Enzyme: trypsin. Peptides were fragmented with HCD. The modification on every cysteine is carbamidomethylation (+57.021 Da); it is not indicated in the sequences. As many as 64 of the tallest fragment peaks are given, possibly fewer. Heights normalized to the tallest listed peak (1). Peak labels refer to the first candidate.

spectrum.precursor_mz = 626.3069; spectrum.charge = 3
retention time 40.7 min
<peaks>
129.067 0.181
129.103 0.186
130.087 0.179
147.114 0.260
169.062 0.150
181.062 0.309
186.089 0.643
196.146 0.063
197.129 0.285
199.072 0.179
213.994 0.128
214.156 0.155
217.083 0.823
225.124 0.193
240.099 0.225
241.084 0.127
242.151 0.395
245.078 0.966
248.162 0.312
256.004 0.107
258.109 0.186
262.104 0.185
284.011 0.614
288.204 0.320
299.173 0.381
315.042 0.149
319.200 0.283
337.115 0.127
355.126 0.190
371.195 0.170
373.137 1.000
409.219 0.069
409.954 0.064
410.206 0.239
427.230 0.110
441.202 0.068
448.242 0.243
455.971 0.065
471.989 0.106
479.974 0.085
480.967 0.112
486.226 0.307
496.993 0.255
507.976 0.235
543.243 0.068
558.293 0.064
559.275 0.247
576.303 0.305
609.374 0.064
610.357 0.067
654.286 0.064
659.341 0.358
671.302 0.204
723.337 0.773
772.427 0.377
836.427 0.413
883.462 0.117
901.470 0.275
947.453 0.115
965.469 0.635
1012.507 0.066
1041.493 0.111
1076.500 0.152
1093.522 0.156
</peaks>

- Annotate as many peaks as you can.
  147.114 → y1 +K
248.162 → y2 +T
319.200 → y3 +A
448.242 → y4 +E
576.303 → y5 +Q
723.337 → y6 +M(ox)
836.427 → y7 +L
965.469 → y8 +E
1093.522 → y9 +Q
245.078 → b2 +DE
373.137 → b3 +Q
486.226 → b4 +I
543.243 → b5 +G
671.302 → b6 +Q
1041.493 → b9 +LQE
129.103 → y1-H2O
130.087 → y1-NH3
558.293 → y5-H2O
559.275 → y5-NH3
659.341 → y6-CH4SO
772.427 → y7-CH4SO
410.206 → y7-NH3++
901.470 → y8-CH4SO
947.453 → y8-H2O
1076.500 → y9-NH3
355.126 → b3-H2O
217.083 → a2
186.089 → int. GQ
214.156 → int. QI-CO
240.099 → int. EQ-H2O
242.151 → int. QI
258.109 → int. EQ
299.173 → int. QIG
371.195 → int. EQI
427.230 → int. QIGQ

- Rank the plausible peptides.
  - DEQIGQLQELM(ox)QEATK, very strong, 99%

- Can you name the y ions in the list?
  y1, y2, y3, y4, y5, y6, y7, y8 and y9.

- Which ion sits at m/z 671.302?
  The signal at m/z 671.302 corresponds to b6, namely the first 6 residues (DEQIGQ), charge 1+.